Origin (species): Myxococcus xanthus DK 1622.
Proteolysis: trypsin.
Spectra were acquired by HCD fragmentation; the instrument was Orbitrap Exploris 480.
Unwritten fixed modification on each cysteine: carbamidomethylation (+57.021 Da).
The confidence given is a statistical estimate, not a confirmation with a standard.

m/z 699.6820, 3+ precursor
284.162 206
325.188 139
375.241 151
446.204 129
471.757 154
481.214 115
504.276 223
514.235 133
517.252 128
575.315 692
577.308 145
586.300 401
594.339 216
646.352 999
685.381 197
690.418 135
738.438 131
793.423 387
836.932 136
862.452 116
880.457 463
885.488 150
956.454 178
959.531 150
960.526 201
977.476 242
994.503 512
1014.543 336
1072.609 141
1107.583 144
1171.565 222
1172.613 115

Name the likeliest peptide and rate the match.
STINTMVDQLNSFAAEVTR [very strong, 99%]

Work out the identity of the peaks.
284.162,b3-H2O
375.241,y3
504.276,y4
517.252,b5
575.315,y5
646.352,y6
793.423,y7
862.452,y8-H2O
880.457,y8
977.476,y9-NH3
994.503,y9
1107.583,y10

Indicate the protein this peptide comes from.
histidine kinase (MXAN_6735, Q1CXM1), residues 777 to 795.

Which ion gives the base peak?
The ion observed at m/z 646.352 is y6. It represents the last 6 residues (AAEVTR), charge 1+.

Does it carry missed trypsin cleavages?
No missed cleavages.

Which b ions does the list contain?
b5.